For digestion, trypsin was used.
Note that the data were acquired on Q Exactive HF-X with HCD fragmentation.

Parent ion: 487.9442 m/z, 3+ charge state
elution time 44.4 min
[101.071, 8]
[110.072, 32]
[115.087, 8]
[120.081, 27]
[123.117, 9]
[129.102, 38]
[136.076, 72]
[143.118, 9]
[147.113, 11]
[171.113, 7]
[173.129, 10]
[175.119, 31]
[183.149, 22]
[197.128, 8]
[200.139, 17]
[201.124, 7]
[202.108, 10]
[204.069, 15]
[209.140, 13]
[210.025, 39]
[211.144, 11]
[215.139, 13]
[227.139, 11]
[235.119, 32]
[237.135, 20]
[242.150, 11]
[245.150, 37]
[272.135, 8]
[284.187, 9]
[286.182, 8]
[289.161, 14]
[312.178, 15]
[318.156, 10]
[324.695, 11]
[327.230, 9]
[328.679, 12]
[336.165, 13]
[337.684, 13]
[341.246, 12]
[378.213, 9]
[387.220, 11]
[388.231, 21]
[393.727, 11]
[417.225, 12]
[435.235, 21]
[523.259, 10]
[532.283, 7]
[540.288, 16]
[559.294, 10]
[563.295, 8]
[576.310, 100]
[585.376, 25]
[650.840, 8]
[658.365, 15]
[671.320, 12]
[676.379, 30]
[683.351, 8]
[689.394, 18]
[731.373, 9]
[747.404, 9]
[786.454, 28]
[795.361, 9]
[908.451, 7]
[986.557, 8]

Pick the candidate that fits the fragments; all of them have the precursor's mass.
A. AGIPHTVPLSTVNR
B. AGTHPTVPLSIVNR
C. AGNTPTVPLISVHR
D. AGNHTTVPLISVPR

A fits best. The matched b and y ions number 11 for A, 3 for B, 2 for C and 2 for D.

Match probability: 99%
Fragment matches: y1 = 175.119; y2 = 289.161; y3 = 388.231; y5 = 576.310; y6 = 689.394; y7 = 786.454; y7^2 = 393.727; y9 = 986.557; b3 = 242.150; b7 = 676.379; b8^2 = 387.220; y2-17 = 272.135; b6-18 = 559.294; b7-18 = 658.365; b8-18^2 = 378.213; a2 = 101.071; int(PHT-18) = 318.156; int(PHT) = 336.165; int(PHTV) = 435.235; imm. H = 110.072